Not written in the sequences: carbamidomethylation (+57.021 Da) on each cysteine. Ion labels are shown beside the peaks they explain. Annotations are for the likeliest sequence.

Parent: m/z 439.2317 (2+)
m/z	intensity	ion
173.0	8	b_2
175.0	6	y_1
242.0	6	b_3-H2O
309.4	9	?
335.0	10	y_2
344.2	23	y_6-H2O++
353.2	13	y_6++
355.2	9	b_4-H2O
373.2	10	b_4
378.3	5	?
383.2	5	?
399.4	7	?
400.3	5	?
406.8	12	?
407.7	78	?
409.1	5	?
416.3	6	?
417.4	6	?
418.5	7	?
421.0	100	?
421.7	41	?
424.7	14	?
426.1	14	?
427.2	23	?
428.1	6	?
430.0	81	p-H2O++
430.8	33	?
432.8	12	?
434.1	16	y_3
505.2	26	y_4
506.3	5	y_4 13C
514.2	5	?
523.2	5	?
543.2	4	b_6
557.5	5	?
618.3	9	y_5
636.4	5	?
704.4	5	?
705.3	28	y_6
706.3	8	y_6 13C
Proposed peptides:
1. ATSLAVCR (0.99)
Mods: only the fixed ones
Intensity explained: 39%
Source protein: Uncharacterized protein (CHLRE_10g425700v5, A0A2K3D9G6)
Position in protein: 767-774
Observed mass: 876.449 Da

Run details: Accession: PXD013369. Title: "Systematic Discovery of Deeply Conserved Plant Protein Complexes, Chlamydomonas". The sample material stems from Chlamydomonas reinhardtii. Sample conditions: run type: fraction series; strain: UTEX 2337 (cell wall-less); material: whole cells; extract: nuclear extract (CelLytic PN kit); method: size exclusion fractionation (BioSep-SEC-s4000), Orbitrap Fusion; fraction: 14. The protein sample was treated with trypsin for digestion. Fragment tolerance: 0.5 m/z.